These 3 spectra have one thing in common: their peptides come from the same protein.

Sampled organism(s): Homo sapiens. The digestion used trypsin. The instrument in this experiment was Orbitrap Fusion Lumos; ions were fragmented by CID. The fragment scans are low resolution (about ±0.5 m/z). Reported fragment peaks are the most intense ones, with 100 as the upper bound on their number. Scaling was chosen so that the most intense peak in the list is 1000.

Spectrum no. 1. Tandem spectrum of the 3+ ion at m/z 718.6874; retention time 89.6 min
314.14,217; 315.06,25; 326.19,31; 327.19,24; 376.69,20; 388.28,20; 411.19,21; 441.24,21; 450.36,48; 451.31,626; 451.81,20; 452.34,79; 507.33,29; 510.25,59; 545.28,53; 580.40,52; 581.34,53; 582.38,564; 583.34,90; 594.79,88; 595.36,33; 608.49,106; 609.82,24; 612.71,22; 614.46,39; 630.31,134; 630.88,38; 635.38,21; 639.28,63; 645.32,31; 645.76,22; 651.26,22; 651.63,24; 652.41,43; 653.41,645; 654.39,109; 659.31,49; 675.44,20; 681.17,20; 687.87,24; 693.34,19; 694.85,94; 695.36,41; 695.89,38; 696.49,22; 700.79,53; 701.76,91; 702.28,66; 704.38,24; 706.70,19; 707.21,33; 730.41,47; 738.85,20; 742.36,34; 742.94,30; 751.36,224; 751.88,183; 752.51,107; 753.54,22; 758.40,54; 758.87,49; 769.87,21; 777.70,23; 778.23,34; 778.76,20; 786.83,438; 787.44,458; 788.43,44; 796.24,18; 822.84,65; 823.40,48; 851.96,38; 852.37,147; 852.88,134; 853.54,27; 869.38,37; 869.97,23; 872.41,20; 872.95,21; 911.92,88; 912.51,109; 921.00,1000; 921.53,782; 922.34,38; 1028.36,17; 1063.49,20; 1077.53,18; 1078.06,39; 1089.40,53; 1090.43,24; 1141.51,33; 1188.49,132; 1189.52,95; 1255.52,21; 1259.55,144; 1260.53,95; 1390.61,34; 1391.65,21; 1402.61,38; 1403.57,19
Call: [+42.0106]-AAEPVEDNC[+57.0215]INFVAMK[+304.2071] (99%)
Fragment ions:
  314.14 b_3
  411.19 b_4
  451.31 y_1
  510.25 b_5
  582.38 y_2
  583.34 y_2 isotope
  639.28 b_6
  653.41 y_3
  654.39 y_3 isotope
  701.76 b_12++
  751.36 b_13++
  752.51 y_4
  753.54 y_4 isotope
  758.40 y_10++
  786.83 b_14++
  852.37 b_15++
  911.92 y_13-H2O++
  921.00 y_13++
  1028.36 b_9
  1141.51 b_10
  1255.52 b_11
  1402.61 b_12
  1403.57 b_12 isotope

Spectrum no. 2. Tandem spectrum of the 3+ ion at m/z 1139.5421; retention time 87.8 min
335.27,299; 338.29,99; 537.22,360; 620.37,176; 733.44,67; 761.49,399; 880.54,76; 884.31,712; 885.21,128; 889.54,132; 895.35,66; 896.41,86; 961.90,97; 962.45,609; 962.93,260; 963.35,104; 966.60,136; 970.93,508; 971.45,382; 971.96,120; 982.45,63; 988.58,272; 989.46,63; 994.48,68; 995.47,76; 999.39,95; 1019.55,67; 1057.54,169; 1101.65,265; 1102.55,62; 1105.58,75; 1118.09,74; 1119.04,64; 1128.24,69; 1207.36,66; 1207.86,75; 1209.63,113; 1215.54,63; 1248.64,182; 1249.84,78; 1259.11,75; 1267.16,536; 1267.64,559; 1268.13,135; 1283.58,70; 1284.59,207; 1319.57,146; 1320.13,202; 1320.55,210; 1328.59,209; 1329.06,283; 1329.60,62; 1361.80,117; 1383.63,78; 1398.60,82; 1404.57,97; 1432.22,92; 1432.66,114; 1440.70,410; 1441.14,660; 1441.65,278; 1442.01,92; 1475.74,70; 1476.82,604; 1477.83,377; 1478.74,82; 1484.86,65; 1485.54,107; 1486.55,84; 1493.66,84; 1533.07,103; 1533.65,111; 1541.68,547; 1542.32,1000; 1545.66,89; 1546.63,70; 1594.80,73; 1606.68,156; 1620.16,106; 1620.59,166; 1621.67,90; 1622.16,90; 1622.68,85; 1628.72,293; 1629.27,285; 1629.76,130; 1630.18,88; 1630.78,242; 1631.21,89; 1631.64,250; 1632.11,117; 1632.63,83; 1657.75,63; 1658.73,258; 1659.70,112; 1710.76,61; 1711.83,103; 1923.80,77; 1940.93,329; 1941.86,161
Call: [+304.2071]-NLNDQVLFIDQGNRPLFEDMTDSDC[+57.0215]R (99%)
Fragment ions:
  335.27 y_2
  537.22 y_4
  733.44 a_4
  761.49 b_4
  884.31 y_7
  885.21 y_7 isotope
  889.54 b_5
  961.90 y_16-H2O++
  966.60 b_14++
  970.93 y_16++
  982.45 y_8-NH3
  988.58 b_6
  989.46 b_6 isotope
  999.39 y_8
  1019.55 y_17-H2O++
  1101.65 b_7
  1102.55 b_7 isotope
  1209.63 b_18++
  1215.54 y_20++
  1248.64 b_8
  1267.64 b_19++
  1329.06 y_22++
  1361.80 b_9
  1441.14 b_22++
  1476.82 b_10
  1477.83 b_10 isotope
  1485.54 y_12
  1486.55 y_12 isotope
  1541.68 b_24++
  1622.16 b_25++
  1923.80 y_16-NH3
  1940.93 y_16
  1941.86 y_16 isotope

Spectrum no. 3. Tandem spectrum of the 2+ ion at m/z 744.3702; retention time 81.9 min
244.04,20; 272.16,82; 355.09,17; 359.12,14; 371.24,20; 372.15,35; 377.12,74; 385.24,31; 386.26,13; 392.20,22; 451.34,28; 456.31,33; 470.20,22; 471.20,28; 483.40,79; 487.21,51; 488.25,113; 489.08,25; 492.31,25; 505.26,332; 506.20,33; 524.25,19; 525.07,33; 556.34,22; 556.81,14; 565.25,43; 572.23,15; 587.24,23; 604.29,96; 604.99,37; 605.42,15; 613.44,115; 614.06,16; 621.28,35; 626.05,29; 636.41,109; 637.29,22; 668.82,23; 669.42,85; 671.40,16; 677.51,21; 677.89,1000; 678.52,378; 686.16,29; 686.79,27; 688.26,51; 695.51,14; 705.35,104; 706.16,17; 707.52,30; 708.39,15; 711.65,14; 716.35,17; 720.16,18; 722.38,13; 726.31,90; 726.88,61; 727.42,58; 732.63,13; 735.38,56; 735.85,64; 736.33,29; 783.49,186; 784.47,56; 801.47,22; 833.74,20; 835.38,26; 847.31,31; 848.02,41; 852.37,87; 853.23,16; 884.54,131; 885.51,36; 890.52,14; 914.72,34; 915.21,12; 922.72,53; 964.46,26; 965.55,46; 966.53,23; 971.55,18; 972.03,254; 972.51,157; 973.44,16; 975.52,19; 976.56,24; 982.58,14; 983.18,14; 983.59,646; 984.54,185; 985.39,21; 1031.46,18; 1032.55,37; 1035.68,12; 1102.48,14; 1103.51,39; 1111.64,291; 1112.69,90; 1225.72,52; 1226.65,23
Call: [+304.2071]-SIMFTVQNED (99%)
Fragment ions:
  377.12 y_3
  392.20 b_1
  488.25 y_4-NH3 or b_2-NH3
  505.26 y_4
  506.20 y_4 isotope
  587.24 y_5-NH3
  604.29 y_5
  636.41 b_3
  637.29 b_3 isotope
  688.26 y_6-NH3
  705.35 y_6
  706.16 y_6 isotope
  735.38 p-H2O++
  783.49 b_4
  784.47 b_4 isotope
  835.38 y_7-NH3
  852.37 y_7
  853.23 y_7 isotope
  884.54 b_5
  885.51 b_5 isotope
  965.55 b_6-H2O
  966.53 b_6-H2O isotope
  983.59 b_6 or y_8
  1111.64 b_7
  1112.69 b_7 isotope
  1225.72 b_8
  1226.65 b_8 isotope

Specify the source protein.
Interleukin-18 (IL18, Q14116).

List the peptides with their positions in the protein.
AAEPVEDNCINFVAMK (2-17), NLNDQVLFIDQGNRPLFEDMTDSDCR (50-75), SIMFTVQNED (184-193).

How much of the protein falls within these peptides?
27% coverage, from 52 of 193 residues.